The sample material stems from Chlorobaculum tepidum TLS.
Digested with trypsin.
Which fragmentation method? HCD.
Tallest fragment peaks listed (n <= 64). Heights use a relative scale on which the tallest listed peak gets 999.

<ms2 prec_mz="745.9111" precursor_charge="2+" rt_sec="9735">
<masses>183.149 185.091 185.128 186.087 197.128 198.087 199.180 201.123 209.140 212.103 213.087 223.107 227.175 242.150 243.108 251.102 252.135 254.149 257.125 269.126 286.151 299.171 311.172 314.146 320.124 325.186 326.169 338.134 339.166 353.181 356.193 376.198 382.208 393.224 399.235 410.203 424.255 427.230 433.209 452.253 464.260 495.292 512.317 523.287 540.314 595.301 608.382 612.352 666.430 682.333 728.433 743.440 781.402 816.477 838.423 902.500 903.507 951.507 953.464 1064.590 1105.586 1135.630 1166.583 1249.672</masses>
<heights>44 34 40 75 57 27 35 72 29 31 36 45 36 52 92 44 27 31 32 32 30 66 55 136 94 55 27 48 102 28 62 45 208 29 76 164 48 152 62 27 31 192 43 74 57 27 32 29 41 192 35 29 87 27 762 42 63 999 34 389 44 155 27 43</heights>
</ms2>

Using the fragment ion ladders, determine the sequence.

The neutral mass calculated from the precursor m/z 745.9111 and charge 2+ is 1489.808 Da.

y series (read from the C-terminus; start 19.018, water plus a proton):
y 393.224: +374.206 = a gap, left open
y 464.260: +71.036 = A
y 595.301: +131.041 = M
y 682.333: +87.032 = S
y 781.402: +99.069 = V
y 838.423: +57.021 = G
y 951.507: +113.084 = L/I
y 1064.590: +113.083 = L/I
y 1135.630: +71.040 = A
y 1249.672: +114.042 = N
From the final y ion to the whole peptide (MH+): 241.14 = possibly L/I + Q

The b ladder begins at 1.007 (a proton) and is read from the N-terminus:
b 242.150: +241.143 = possibly L/I + Q
b 356.193: +114.043 = N
b 427.230: +71.037 = A
b 540.314: +113.084 = L/I

That gives (241.143 Da)NALLGVSMA(374.206 Da); these steps do not settle the rest. Any L could be I.

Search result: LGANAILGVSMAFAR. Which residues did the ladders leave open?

LGA accounts for the 241.143 gap (calc. 241.143).
FAR accounts for the 374.206 gap (calc. 374.207).
Peptide mass: 1489.808 Da (calculated).

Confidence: 0.99
Peaks accounted for:
ion	m/z
y3	393.224
y4	464.260
y5	595.301
y6	682.333
y7	781.402
y8	838.423
y9	951.507
y10	1064.590
y11	1135.630
y12	1249.672
b3	242.150
b4	356.193
b5	427.230
b6	540.314
y3-NH3	376.198
b4-NH3	339.166
b5-NH3	410.203
b6-NH3	523.287
a5	399.235
a6	512.317
internal-AI	185.128
internal-AN	186.087
internal-IL-CO	199.180
internal-IL	227.175
internal-GAN	243.108
internal-ANA	257.125
internal-NAI	299.171
internal-GANA	314.146